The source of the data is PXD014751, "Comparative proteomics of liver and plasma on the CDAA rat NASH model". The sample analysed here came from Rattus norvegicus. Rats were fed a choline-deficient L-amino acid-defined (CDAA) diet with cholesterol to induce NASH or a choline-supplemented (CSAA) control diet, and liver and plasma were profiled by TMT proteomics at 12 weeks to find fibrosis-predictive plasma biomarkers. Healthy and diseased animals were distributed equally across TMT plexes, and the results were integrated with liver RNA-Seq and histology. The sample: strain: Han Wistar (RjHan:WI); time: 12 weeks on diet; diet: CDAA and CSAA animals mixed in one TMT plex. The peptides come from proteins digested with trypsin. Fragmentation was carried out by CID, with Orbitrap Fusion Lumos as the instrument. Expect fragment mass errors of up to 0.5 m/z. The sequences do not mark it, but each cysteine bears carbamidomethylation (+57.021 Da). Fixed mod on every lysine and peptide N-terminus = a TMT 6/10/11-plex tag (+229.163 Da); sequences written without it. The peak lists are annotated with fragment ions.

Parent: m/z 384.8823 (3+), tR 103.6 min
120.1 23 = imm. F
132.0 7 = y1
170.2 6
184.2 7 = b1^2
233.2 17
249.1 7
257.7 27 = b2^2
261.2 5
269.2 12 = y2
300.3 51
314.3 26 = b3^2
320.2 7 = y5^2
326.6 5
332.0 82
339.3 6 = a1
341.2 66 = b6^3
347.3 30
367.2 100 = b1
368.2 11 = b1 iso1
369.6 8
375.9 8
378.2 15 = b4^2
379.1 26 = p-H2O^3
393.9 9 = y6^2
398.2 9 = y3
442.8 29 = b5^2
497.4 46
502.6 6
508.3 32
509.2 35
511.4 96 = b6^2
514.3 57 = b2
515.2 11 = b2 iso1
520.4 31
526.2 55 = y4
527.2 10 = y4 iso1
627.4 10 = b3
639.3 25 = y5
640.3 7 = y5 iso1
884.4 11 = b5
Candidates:
* HFLQEHL: 99%
Modifications: only the fixed ones | Elemental formula: C51[13C]4H82N13[15N]O13 | Monoisotopic mass: 1151.6290 Da | Bonds covered: 6 of 6 | Termini: one end was not made by the enzyme | Residues the ladder does not order: none